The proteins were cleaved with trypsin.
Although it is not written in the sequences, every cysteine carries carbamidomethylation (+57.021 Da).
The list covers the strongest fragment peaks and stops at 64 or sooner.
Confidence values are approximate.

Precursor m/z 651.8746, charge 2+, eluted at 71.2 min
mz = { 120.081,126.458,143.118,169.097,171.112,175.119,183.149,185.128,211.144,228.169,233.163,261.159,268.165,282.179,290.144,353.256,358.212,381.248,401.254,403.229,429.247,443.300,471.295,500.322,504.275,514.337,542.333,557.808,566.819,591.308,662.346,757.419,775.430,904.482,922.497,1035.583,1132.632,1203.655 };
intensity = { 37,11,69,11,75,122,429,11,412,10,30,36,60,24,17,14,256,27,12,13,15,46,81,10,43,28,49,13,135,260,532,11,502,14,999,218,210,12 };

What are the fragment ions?
175.119 y1 +R | 290.144 y2 +D | 403.229 y3 +L | 504.275 y4 +T | 591.308 y5 +S | 662.346 y6 +A | 775.430 y7 +L | 922.497 y8 +F | 1035.583 y9 +L | 1132.632 y10 +P | 566.819 y10^2 | 171.112 b2 +VA | 268.165 b3 +P | 381.248 b4 +L | 757.419 y7-18 | 904.482 y8-18 | 143.118 a2 | 353.256 a4 | 169.097 internal-AP | 183.149 internal-PL-28 | 185.128 internal-LA | 211.144 internal-PL | 233.163 internal-LF-28 | 261.159 internal-LF | 282.179 internal-APL | 358.212 internal-PLF | 429.247 internal-APLF | 471.295 internal-PLFL | 542.333 internal-PLFLA | 120.081 imm. F

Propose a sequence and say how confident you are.
VAPLFLASTLDR, firm

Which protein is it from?
Uncharacterized protein (SMACR_12071, A0A8S8ZY69), residues 348 to 359.

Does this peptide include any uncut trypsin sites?
None.